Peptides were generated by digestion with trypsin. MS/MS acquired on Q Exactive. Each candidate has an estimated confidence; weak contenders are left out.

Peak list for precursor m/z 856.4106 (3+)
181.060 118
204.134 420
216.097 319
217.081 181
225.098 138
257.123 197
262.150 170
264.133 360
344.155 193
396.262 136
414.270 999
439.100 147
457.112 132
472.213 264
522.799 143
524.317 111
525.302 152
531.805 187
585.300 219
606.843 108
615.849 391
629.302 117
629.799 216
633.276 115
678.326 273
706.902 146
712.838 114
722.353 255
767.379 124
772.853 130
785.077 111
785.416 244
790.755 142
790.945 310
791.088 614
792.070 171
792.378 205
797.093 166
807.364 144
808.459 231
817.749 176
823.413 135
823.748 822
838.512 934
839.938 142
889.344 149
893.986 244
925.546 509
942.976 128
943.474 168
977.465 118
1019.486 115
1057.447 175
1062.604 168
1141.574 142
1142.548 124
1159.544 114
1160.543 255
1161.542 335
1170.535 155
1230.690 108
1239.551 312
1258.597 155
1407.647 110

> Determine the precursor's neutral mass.
It comes to 2566.210 Da, via (m/z − 1.00728) × 3.

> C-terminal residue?
K = lysine.

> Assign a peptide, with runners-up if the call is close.
SQQQLHS(+79.97)PALS(+79.97)PAHSPAKQPLGK
Assignment confidence: very strong
Lower-ranked matches: nothing close

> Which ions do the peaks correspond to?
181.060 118 ?
204.134 420 y2
216.097 319 b2
217.081 181 ?
225.098 138 int(HS)
257.123 197 int(QQ)
262.150 170 ?
264.133 360 ?
344.155 193 b3
396.262 136 y4-H2O
414.270 999 y4
439.100 147 ?
457.112 132 ?
472.213 264 b4
522.799 143 y10-H2O(2+)
524.317 111 ?
525.302 152 y5-NH3
531.805 187 y10(2+)
585.300 219 b5
606.843 108 y12-H2O(2+)
615.849 391 y12(2+)
629.302 117 ?
629.799 216 ?
633.276 115 ?
678.326 273 ?
706.902 146 y14-H3PO4(2+)
712.838 114 ?
722.353 255 b6
767.379 124 ?
772.853 130 b14-H3PO4(2+)
785.077 111 ?
785.416 244 ?
790.755 142 ?
790.945 310 y16-H3PO4(2+)
791.088 614 ?
792.070 171 ?
792.378 205 ?
797.093 166 ?
807.364 144 ?
808.459 231 ?
817.749 176 ?
823.413 135 ?
823.748 822 precursor-H3PO4(3+)
838.512 934 y8
839.938 142 y16(2+)
889.344 149 b7
893.986 244 ?
925.546 509 y9
942.976 128 y18-H3PO4(2+)
943.474 168 y18-H3PO4(2+) 13C
977.465 118 ?
1019.486 115 ?
1057.447 175 b9
1062.604 168 y10
1141.574 142 ?
1142.548 124 ?
1159.544 114 ?
1160.543 255 ?
1161.542 335 ?
1170.535 155 b10
1230.690 108 y12
1239.551 312 b11-H3PO4
1258.597 155 ?
1407.647 110 b13-H3PO4